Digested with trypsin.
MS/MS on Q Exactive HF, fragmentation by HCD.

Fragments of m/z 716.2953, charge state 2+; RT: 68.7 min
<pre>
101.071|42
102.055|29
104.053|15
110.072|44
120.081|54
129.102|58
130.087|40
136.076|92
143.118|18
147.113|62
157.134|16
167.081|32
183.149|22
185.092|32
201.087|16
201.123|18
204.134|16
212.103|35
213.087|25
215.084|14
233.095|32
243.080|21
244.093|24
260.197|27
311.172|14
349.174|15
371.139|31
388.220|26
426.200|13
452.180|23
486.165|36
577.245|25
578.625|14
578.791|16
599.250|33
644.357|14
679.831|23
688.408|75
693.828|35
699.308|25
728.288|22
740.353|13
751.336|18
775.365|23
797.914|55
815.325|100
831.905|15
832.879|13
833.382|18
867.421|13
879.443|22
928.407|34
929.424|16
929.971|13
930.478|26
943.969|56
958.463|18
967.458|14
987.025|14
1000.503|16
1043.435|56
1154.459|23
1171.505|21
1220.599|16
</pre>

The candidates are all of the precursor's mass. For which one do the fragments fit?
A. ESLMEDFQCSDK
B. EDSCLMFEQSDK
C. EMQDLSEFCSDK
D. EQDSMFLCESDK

C; EMQDLSEFCSDK.

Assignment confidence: 0.99
What each peak is:
101.071 imm. Q
102.055 a1
104.053 imm. M
120.081 imm. F
129.102 y1-H2O
130.087 y1-NH3
147.113 y1
233.095 a2
243.080 b2-H2O
349.174 y3
371.139 b3-H2O
452.180 y4
486.165 b4-H2O
577.245 y10-H2O++
599.250 y5
728.288 y6
815.325 y7
928.407 y8
1043.435 y9
1154.459 y10-NH3
1171.505 y10